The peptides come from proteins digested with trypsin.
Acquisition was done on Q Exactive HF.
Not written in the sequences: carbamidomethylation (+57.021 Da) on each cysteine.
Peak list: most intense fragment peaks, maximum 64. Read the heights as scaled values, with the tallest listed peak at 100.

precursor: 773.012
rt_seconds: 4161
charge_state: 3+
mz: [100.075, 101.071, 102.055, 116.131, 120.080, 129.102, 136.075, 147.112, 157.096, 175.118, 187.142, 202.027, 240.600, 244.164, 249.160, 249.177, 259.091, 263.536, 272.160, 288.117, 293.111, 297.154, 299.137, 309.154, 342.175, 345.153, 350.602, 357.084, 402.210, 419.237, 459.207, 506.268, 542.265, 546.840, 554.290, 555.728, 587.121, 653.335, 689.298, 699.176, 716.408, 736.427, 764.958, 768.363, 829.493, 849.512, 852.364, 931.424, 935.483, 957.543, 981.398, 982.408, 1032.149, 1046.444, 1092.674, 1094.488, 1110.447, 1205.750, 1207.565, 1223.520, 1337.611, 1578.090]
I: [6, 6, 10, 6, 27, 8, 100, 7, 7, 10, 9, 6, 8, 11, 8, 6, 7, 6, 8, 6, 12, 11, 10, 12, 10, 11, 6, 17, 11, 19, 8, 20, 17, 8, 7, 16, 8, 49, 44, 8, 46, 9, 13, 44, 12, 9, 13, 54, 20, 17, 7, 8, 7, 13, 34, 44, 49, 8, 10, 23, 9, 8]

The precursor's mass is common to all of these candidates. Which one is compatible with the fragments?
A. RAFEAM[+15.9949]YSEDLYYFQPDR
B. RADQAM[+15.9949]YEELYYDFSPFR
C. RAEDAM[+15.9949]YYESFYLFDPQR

Option B.

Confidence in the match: 0.99
Annotation:
immonium Q 101.07
immonium E 102.06
immonium F 120.08
immonium Y 136.08
y1 175.12
int(EE) 259.09
int(YE) 293.11
b6(2+) 345.15
y3-17 402.21
y3 419.24
y4 506.27
b5 542.27
b9(2+) 555.73
y5 653.34
b6 689.30
y6 768.36
b7 852.36
y7 931.42
b8 981.40
b8 13C 982.41
b9-64 1046.44
y8 1094.49
b9 1110.45
y9 1207.57
b10 1223.52